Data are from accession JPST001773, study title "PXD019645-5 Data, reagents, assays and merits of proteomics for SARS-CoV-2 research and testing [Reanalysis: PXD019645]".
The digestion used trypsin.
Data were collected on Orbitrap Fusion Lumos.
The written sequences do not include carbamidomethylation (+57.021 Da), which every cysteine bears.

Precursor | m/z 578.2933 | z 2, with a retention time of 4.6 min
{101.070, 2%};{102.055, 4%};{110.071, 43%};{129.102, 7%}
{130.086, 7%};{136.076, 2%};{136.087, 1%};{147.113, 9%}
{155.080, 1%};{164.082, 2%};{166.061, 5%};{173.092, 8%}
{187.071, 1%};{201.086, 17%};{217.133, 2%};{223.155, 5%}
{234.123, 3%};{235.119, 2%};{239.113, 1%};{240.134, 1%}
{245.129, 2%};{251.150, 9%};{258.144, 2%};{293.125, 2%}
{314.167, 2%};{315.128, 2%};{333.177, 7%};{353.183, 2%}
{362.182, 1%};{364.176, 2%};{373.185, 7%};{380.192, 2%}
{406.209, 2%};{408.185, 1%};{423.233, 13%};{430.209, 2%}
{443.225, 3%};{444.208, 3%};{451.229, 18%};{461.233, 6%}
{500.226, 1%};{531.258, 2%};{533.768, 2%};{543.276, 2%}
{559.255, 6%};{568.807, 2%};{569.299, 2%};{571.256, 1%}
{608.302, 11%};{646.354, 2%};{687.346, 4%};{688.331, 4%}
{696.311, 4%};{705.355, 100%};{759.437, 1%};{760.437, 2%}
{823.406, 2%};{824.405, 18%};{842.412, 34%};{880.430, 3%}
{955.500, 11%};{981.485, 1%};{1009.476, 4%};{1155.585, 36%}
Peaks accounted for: y1 +K = 147.113, y3 +GE = 333.177, y4 +Q = 461.233, y5 +F = 608.302, y6 +P = 705.355, y6^2 = 353.183, y7 +H = 842.412, y8 +I = 955.500, b2 +AE = 201.086, b3 +I = 314.167, b4 +H = 451.229, b7 +PFQ = 823.406, b8 +G = 880.430, b9 +E = 1009.476, y1-18 = 129.102, y1-17 = 130.086, y2-18 = 258.144, y4-18 = 443.225, y4-17 = 444.208, y6-18 = 687.346, y6-17 = 688.331, y7-18 = 824.405, y9-18^2 = 533.768, a2 = 173.092, a4 = 423.233, int(GE) = 187.071, int(PF-28) = 217.133, int(IH-28) = 223.155, int(HP) = 235.119, int(PF) = 245.129, int(IH) = 251.150, int(QGE) = 315.128, int(EIH-18) = 362.182, int(PFQ) = 373.185, int(EIH) = 380.192, int(PFQG) = 430.209, imm(Q) = 101.070, imm(E) = 102.055, imm(H) = 110.071
Proposed peptide: AEIHPFQGEK
Chance of being right: 99%
Other candidates: none
Calculated monoisotopic mass: 1154.5720 Da
Precursor error: +0.0 ppm
Bonds covered: 8 of 9
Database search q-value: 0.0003